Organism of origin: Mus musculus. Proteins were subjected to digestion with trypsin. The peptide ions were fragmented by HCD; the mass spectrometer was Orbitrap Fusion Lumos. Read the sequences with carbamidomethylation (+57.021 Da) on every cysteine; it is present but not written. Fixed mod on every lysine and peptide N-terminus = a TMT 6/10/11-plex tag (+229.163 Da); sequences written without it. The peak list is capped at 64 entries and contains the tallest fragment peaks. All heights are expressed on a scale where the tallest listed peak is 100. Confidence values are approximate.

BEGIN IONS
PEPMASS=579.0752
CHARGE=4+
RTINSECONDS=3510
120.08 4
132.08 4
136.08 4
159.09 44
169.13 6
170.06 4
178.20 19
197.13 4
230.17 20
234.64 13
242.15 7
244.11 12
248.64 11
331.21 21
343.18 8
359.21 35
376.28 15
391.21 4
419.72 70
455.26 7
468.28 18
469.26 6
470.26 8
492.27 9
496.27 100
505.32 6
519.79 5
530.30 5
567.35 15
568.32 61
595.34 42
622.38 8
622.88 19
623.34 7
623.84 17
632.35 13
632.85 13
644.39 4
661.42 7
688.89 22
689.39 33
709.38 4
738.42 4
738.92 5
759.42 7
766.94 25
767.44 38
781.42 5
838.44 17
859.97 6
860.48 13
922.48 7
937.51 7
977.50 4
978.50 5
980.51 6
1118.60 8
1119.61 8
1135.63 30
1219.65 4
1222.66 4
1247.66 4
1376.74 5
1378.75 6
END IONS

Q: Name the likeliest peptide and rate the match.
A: EHVWGVLQPVYDREK
Est. probability: 99%

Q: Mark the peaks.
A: 496.27 b2, 419.72 b5²⁺, 568.32 y7²⁺, 159.09 imm(W), 595.34 b3, 767.44 y11²⁺ 13C, 359.21 b1, 689.39 y9²⁺ 13C, 1135.63 y7, 766.94 y11²⁺, 688.89 y9²⁺, 331.21 y3²⁺, 230.17 cleaved tag, 468.28 a2, 838.44 b5, 623.84 y8-NH3²⁺, 376.28 y1, 567.35 a3, 632.85 y8²⁺ 13C, 632.35 y8²⁺, 244.11 internal-WG, 248.64 b2²⁺, 343.18 internal-VWG, 1119.61 y7-NH3 13C, 470.26 y5²⁺, 1118.60 y7-NH3, 242.15 internal-LQ, 922.48 y5-NH3, 759.42 y4-NH3, 455.26 y13⁴⁺, 937.51 b6, 661.42 y3, 623.34 y8-H2O²⁺, 859.97 y12²⁺, 505.32 y2, 169.13 internal-PV-CO, 469.26 b6²⁺, 738.92 y10²⁺ 13C, 781.42 b4, 519.79 y6²⁺, 391.21 b4²⁺, 644.39 y3-NH3, 197.13 internal-PV, 738.42 y10²⁺, 136.08 imm(Y)